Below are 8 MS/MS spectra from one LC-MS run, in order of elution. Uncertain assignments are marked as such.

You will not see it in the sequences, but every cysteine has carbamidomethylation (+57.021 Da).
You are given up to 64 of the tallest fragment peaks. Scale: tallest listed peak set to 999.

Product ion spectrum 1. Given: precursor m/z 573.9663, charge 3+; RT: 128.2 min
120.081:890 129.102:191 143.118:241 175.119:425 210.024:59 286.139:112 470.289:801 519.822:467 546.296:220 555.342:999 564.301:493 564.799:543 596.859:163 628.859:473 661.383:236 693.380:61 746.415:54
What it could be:
1) EGFEM[Oxidation]AVGRPEVIIR picked at isotope +1 | high, 90%
Interpreted peaks: 555.342 = y10²⁺, 120.081 = immonium F, 470.289 = y8²⁺, 628.859 = y11²⁺, 519.822 = y9²⁺, 175.119 = y1, 661.383 = y12-CH4SO²⁺, 596.859 = y11-CH4SO²⁺, 693.380 = y12²⁺

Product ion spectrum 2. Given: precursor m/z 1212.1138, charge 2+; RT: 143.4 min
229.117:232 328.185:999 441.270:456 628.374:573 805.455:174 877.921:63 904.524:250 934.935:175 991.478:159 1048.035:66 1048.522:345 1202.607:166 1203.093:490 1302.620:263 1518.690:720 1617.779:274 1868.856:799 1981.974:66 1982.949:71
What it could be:
1) DLVIIGGHVTDNESTNEPSGVIR picked at isotope +1 | high, 90%
Interpreted peaks: 328.185 = b3, 1868.856 = y18, 1518.690 = y14, 628.374 = y6, 1203.093 = precursor-NH3²⁺, 441.270 = b4, 1617.779 = y15, 1302.620 = y12, 904.524 = b9, 229.117 = b2, 934.935 = y18²⁺, 805.455 = b8, 1202.607 = precursor-H2O²⁺, 991.478 = y19²⁺, 1048.035 = y20²⁺, 1981.974 = y19, 877.921 = y16²⁺

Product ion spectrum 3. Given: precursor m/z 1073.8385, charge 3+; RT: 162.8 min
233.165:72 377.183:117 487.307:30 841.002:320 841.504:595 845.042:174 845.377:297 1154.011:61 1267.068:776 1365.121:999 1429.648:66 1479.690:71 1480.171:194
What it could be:
1) IFTGAPVPEGADCVEMQENTEVLEDGRVR picked at isotope +1 | low, 60%
Interpreted peaks: 1365.121 = y24²⁺, 1267.068 = y22²⁺, 233.165 = a2, 1479.690 = y27²⁺, 1154.011 = y20²⁺, 487.307 = y4

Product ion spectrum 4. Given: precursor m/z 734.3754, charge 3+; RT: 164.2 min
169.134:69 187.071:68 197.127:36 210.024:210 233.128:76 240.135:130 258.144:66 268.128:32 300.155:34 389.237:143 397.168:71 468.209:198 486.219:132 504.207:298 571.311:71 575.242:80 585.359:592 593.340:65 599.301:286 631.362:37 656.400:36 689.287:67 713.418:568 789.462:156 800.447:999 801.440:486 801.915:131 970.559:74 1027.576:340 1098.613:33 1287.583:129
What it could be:
1) EGVEALPYGGEAGGLSGAPVLEK picked at isotope +1 | very high, 99%
Interpreted peaks: 800.447 = y8, 585.359 = y5, 713.418 = y7, 1027.576 = y11, 504.207 = PYGGE internal, 599.301 = b6, 468.209 = b5-H2O, 389.237 = y3, 486.219 = b5, 1287.583 = b14, 575.242 = PYGGEA internal, 970.559 = y10, 397.168 = b4-H2O, 571.311 = a6, 169.134 = PV-CO internal, 187.071 = b2, 258.144 = a3, 197.127 = PV internal, 656.400 = y6, 300.155 = VEA internal, 1098.613 = y12, 268.128 = b3-H2O

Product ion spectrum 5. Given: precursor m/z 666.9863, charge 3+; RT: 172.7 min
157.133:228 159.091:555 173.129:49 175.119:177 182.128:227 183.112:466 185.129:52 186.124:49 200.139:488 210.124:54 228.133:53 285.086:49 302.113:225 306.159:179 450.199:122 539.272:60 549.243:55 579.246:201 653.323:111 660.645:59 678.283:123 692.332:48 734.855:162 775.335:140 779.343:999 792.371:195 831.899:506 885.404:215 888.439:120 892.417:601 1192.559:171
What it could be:
1) QVWDYLDGKLTENEMR picked at isotope +2 | very high, 99%
Interpreted peaks: 779.343 = y6, 892.417 = y7, 159.091 = immonium W, 200.139 = a2, 302.113 = WD internal, 885.404 = y14²⁺, 792.371 = y13²⁺, 306.159 = y2, 175.119 = y1, 1192.559 = y10, 734.855 = y12²⁺, 678.283 = y5, 653.323 = y11²⁺, 539.272 = y9²⁺, 660.645 = precursor-NH3³⁺, 549.243 = y4, 210.124 = b2-H2O, 228.133 = b2, 186.124 = GK internal

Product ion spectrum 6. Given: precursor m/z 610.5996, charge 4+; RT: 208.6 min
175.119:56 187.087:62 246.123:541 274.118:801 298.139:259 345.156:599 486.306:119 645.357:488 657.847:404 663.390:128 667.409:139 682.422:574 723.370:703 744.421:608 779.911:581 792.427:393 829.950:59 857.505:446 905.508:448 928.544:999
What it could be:
1) ATGKPLVLVLMNGRPLSISWER picked at isotope +2 | low, 60%
Interpreted peaks: 723.370 = y12²⁺, 779.911 = y13²⁺, 657.847 = y11²⁺, 667.409 = b7, 175.119 = y1

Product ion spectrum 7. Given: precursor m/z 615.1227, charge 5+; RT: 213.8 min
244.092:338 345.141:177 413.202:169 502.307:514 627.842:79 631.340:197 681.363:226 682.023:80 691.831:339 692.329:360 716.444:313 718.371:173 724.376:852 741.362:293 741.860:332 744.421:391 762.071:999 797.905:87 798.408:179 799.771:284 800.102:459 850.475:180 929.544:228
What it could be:
1) ETVTDQLLEDQVHKNIFMGKLEDVLR picked at isotope +1 | high, 85%
Interpreted peaks: 762.071 = y19³⁺, 724.376 = y18³⁺, 502.307 = y4, 800.102 = y20³⁺ isotope, 744.421 = y6, 244.092 = DQ internal, 799.771 = y20³⁺, 929.544 = y8, 681.363 = y17³⁺, 631.340 = y5, 850.475 = y14²⁺, 345.141 = TDQ internal, 413.202 = b4-H2O

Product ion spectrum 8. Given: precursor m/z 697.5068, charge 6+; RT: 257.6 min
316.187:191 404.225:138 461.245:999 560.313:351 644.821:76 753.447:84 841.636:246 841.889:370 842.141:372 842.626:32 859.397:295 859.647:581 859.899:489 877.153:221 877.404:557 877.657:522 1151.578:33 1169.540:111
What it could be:
1) RPYTLDYLEHIFTEFEELHGDRHFSDDAAIVGGTAR picked at isotope +2 | low, 60%
Interpreted peaks: 461.245 = y5, 877.404 = y24³⁺, 560.313 = y6, 316.187 = b5²⁺, 404.225 = y4, 644.821 = b10²⁺, 1151.578 = b9

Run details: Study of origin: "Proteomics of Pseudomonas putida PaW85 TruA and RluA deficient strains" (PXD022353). Origin (species): Pseudomonas putida KT2440. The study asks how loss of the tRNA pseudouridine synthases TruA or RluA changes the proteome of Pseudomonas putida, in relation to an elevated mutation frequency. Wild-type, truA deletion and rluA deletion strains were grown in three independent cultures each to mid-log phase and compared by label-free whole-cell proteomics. Experimental condition: strain: PaW85 (KT2440 isogenic); material: whole cells; genotype: rluA deletion; medium: M9 glucose + casamino acids; time: mid-log phase. Cleavage enzyme: trypsin. Recorded on LTQ Orbitrap XL.